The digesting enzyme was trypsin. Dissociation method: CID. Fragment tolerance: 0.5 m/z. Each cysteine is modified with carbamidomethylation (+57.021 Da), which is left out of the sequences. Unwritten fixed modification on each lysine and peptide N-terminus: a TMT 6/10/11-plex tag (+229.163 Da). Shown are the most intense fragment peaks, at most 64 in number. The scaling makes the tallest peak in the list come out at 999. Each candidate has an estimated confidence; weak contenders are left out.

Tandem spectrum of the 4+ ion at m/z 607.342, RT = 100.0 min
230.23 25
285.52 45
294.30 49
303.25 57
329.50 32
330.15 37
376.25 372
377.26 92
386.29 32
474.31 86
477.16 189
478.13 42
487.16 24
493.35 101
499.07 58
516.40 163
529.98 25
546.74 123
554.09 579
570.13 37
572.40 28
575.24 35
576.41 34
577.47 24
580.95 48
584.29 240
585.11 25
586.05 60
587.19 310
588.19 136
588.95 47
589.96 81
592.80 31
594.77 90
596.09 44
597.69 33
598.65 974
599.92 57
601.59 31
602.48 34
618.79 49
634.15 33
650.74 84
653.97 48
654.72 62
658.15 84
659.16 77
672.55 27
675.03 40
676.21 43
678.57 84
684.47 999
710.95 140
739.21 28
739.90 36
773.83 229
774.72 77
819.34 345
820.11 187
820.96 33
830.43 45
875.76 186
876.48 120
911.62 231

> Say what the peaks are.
[(376.25, "y1"), (477.16, "y2"), (710.95, "b11 2+"), (819.34, "b13 2+"), (911.62, "b15 2+"), (377.26, "y1 13C"), (478.13, "y2 13C")]

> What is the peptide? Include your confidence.
LTVHEGQELALGCLAQTK - near certain

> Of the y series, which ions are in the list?
y1 and y2.

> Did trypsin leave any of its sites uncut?
Missed sites: 0.

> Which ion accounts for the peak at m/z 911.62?
m/z 911.62 = b15 2+; the first 15 residues (LTVHEGQELALGCLA), charge 2+.

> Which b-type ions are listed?
b11, b13 and b15.